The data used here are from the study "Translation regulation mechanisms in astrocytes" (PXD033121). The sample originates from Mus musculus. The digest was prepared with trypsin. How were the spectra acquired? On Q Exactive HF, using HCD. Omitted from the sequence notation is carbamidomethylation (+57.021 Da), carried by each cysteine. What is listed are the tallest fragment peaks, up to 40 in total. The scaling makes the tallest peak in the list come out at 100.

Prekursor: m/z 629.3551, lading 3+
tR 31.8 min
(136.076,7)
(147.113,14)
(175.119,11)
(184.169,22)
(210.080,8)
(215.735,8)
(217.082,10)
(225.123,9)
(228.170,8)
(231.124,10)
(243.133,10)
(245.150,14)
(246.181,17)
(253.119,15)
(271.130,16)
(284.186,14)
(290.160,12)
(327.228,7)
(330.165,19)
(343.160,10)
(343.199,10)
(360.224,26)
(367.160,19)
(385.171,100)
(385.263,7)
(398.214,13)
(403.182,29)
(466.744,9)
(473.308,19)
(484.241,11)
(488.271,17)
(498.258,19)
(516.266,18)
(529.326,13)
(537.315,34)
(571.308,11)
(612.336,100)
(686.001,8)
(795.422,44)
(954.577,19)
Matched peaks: 175.119 -> y1; 398.214 -> y6++; 466.744 -> y7++; 537.315 -> b10-H2O++; 795.422 -> y6; 954.577 -> b9
Shortlist: {"RITAAEALKHPWISHR": 0.60, "something else": 0.40}
Observed mass: 1885.043 Da